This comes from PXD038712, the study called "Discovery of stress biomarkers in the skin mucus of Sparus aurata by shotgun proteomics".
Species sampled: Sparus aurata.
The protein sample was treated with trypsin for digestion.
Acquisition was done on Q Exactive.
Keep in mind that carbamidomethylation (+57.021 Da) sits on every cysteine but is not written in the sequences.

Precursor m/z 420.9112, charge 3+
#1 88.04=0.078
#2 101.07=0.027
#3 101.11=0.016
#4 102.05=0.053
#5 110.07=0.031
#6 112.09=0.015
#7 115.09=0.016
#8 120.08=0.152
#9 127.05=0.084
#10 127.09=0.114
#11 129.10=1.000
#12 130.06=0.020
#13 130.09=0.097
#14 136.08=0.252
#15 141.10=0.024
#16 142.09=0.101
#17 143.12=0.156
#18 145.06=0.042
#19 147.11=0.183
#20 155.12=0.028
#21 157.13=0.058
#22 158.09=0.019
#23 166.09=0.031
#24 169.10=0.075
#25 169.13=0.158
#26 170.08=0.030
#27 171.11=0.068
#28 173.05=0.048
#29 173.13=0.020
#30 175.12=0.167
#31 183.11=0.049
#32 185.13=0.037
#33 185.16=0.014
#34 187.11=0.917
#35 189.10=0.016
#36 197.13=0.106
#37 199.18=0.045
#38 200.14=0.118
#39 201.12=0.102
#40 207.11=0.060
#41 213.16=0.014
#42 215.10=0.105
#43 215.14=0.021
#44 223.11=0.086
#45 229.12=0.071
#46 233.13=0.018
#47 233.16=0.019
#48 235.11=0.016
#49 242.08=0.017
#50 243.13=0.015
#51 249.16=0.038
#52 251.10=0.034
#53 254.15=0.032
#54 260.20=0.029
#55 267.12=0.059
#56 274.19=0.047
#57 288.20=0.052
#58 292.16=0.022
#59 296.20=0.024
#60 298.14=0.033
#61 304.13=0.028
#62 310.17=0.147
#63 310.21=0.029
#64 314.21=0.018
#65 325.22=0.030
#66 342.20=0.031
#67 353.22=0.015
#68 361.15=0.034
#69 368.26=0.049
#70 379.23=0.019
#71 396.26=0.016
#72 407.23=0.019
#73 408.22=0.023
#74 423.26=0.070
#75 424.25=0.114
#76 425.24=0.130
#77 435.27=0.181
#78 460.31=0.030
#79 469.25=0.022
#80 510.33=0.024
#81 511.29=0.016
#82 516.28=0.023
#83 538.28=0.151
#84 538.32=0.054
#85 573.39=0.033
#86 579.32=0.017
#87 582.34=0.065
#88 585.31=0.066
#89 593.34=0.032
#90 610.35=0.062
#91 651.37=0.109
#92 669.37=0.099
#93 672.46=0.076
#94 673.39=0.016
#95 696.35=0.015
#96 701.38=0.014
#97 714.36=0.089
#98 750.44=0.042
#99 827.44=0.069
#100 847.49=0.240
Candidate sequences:
- DVAKPVIDLYK: 0.99
Elemental formula: C59H97N13O17 | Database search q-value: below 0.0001 | Taxon: Sparus aurata | Measured neutral mass: 1259.712 Da
Fragment assignments: [(147.11, "y1"), (310.17, "y2"), (423.26, "y3"), (538.28, "y4"), (651.37, "y5"), (750.44, "y6"), (847.49, "y7"), (424.25, "y7(2+)"), (215.10, "b2"), (511.29, "b5"), (610.35, "b6"), (129.10, "y1-H2O"), (130.09, "y1-NH3"), (292.16, "y2-H2O"), (353.22, "b7-H2O(2+)"), (88.04, "a1"), (187.11, "a2"), (310.21, "int PVI"), (325.22, "int KPV"), (342.20, "int IDL"), (396.26, "int VAKP"), (425.24, "int PVID"), (538.32, "int PVIDL"), (701.38, "int PVIDLY"), (101.11, "immonium K"), (136.08, "immonium Y")]